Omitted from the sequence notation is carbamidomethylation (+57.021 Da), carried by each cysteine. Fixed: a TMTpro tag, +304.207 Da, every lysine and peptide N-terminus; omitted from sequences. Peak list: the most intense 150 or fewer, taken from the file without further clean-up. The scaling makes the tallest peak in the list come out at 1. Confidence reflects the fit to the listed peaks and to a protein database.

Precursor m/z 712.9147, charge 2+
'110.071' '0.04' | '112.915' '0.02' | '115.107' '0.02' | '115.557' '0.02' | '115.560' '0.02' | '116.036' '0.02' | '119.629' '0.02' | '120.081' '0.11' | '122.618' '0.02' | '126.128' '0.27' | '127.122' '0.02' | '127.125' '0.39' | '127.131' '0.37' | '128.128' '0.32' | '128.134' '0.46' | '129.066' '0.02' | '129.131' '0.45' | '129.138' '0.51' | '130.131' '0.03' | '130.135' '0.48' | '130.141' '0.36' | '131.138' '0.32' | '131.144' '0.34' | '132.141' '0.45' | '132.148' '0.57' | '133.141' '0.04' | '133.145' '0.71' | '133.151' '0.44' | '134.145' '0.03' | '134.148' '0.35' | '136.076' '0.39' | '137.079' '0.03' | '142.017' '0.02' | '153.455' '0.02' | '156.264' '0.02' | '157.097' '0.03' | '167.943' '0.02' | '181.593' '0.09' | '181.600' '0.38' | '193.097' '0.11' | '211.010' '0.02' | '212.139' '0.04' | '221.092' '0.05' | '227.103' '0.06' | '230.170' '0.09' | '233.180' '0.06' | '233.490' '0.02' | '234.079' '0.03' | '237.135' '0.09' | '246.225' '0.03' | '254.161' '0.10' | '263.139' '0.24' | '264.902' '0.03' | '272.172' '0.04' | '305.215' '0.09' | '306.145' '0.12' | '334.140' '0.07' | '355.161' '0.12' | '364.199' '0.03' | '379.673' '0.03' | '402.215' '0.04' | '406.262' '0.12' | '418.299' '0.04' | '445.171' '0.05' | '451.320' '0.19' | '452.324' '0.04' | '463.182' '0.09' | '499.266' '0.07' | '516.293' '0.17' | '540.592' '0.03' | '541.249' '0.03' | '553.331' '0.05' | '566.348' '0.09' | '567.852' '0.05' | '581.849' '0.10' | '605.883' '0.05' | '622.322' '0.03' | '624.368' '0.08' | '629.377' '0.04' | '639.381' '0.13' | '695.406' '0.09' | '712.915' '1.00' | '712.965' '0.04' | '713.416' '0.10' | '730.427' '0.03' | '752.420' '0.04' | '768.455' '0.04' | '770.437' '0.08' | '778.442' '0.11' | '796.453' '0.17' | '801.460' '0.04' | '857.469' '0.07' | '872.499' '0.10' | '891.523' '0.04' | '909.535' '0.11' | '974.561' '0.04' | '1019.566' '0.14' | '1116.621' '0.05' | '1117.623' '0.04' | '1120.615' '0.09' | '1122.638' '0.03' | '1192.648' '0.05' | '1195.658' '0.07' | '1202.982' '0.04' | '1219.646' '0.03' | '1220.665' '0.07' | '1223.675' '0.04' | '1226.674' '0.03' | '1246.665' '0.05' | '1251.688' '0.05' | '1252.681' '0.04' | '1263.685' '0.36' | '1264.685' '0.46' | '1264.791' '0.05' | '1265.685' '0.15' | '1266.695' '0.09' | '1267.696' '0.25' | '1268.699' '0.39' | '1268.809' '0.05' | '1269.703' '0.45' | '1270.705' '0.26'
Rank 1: TFAATIPRPF
Probability correct: 0.99
Alternative assignments: none close
Modified residues: only the fixed ones | Formula: C62[13C]7H106N14[15N]2O16 | Monoisotopic mass: 1423.8148 Da | Precursor mass error: +0.0 ppm | Intensity explained: 60% | Bond coverage: 7 of 9 | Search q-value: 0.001 | Protein's organism: Mus musculus | Precursor neutral mass: 1423.815 Da | Cleavage: one end was not made by the enzyme
Peak identities: 120.081 [immonium F], 126.128 [reporter], 127.122 [reporter], 127.125 [reporter], 127.131 [reporter], 128.128 [reporter], 128.134 [reporter], 129.131 [reporter], 129.138 [reporter], 130.131 [reporter], 130.135 [reporter], 130.141 [reporter], 131.138 [reporter], 131.144 [reporter], 132.141 [reporter], 132.148 [reporter], 133.141 [reporter], 133.145 [reporter], 133.151 [reporter], 134.145 [reporter], 134.148 [reporter], 263.139 [y2], 305.215 [intact tag], 402.215 [y3-NH3], 406.262 [b1], 499.266 [y4-NH3], 516.293 [y4], 553.331 [b2], 581.849 [b8++], 624.368 [b3], 629.377 [y5], 695.406 [b4], 712.915 [prec++], 713.416 [prec++ M+1], 730.427 [y6], 768.455 [a5], 778.442 [b5-H2O], 796.453 [b5], 801.460 [y7], 872.499 [y8], 891.523 [b6-H2O], 909.535 [b6], 1019.566 [y9]

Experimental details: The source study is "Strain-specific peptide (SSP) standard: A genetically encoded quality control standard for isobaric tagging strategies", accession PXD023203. The sample was sourced from Mus musculus. Conditions of this sample: material: liver; mixed channels: liver from 8 mouse strains (129S1/SvImJ, A/J, C57BL/6J, CAST/EiJ, NOD/ShiLtJ, NZO/HlLtJ, PWK/PhJ, WSB/EiJ). Enzyme: trypsin. Acquisition details: instrument Orbitrap Eclipse, fragmentation HCD.